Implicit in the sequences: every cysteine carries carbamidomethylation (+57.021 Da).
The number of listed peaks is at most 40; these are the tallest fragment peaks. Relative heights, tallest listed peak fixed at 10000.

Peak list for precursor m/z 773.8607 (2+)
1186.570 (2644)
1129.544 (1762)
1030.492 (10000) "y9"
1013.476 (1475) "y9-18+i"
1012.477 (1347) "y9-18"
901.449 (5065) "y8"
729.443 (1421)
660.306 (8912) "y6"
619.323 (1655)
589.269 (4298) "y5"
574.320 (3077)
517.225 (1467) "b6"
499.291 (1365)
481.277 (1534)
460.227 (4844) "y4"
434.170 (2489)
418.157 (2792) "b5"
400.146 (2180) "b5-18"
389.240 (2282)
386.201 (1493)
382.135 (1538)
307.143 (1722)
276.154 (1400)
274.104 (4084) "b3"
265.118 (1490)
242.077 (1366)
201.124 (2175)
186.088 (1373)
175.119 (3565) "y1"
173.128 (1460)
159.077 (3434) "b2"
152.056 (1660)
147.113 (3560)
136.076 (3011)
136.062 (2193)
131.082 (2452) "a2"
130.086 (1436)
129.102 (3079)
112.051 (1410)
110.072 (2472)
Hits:
  SADSGVEQLAEGNNR (99%)
PTMs: none
Chemical formula: C60H99N21O27
Theoretical neutral mass: 1545.7019 Da
Precursor error: +3.2 ppm
Backbone bonds with an ion: 9 of 14
Source protein: Peptidase S9 prolyl oligopeptidase catalytic domain-containing protein (dpf-4, Q19086)
Position in protein: 103-117
Organism: Caenorhabditis elegans
Measured neutral mass: 1545.707 Da
Stretches of unproven order: S1-A2, S4-G5, Q8-L9, G12-N14

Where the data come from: Species in the dataset: Caenorhabditis elegans and Homo sapiens. Digestion was done with trypsin. Fragmentation by HCD; spectra measured on Q Exactive HF.